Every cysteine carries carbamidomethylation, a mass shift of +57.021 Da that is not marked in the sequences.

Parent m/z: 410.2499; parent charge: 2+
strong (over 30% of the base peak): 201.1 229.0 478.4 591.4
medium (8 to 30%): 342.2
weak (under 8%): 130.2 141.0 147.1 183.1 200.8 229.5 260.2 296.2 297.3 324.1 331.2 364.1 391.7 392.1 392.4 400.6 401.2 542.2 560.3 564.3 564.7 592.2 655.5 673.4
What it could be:
  DLLFAIK | confident, 99%
PTMs: none; Theoretical neutral mass: 818.4902 Da; Precursor error: -6.0 ppm; Bond coverage: 5 of 6; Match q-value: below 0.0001; Measured neutral mass: 818.485 Da; Residues the ladder does not order: D1-L2
Peak assignments:
* 147.1 = y1
* 201.1 = a2
* 229.0 = b2
* 260.2 = y2
* 296.2 = y5 2+
* 331.2 = y3
* 342.2 = b3
* 401.2 = precursor-H2O 2+
* 478.4 = y4
* 560.3 = b5
* 591.4 = y5
* 673.4 = b6

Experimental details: Taxonomy: Prymnesium parvum. The sample: strain: 12B1; material: lyophilized cell pellet; extract: tryptic peptides (urea/SDS lysate). Protease used: trypsin. Instrument = Orbitrap Fusion; fragmentation = CID. Expect fragment mass errors of up to 0.5 m/z.